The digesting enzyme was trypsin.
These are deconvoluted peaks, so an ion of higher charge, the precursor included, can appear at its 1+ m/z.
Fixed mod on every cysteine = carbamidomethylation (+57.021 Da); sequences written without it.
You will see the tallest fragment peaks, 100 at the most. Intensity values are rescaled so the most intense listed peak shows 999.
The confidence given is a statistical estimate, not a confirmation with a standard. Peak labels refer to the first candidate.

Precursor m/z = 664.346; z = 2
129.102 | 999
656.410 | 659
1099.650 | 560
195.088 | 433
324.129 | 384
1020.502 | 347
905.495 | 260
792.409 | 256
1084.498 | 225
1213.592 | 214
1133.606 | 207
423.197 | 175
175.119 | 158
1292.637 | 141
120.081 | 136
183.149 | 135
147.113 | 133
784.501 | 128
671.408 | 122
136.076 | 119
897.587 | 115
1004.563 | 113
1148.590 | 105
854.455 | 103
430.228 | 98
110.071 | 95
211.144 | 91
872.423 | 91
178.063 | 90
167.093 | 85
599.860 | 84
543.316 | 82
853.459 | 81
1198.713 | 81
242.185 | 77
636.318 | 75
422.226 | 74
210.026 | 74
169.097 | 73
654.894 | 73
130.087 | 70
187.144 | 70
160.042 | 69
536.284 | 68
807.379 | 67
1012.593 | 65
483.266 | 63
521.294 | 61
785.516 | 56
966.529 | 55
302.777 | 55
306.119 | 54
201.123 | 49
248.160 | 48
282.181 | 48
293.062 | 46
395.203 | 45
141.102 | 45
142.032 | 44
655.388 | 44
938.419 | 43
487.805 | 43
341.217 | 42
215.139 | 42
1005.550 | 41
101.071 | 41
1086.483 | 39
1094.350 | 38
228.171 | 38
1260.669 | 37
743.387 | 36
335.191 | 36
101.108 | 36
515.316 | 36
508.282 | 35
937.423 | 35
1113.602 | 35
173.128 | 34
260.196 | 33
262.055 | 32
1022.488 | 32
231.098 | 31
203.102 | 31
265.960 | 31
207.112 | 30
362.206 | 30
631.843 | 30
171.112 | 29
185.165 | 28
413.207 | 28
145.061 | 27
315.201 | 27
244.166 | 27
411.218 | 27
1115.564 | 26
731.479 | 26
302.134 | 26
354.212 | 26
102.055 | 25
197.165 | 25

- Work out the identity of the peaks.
  y1 at 147.113, y2 at 248.160, y3 at 335.191, y4 at 422.226, y5 at 521.294, y6 at 636.318, y8 at 792.409, y9 at 905.495, y10 at 1004.563, y11 at 1133.606, b2 at 195.088, b3 at 324.129, b4 at 423.197, b5 at 536.284, y1-H2O at 129.102, y1-NH3 at 130.087, b3-H2O at 306.119, b8-H2O^2 at 395.203, a2 at 167.093, internal DVS at 302.134, K immonium at 101.108, E immonium at 102.055, H immonium at 110.071

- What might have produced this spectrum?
  GHEVIGVDVSSTK
Reliability: 99%

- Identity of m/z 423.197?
  m/z 423.197 is labelled b4, which refers to the first 4 residues (GHEV), charge 1+.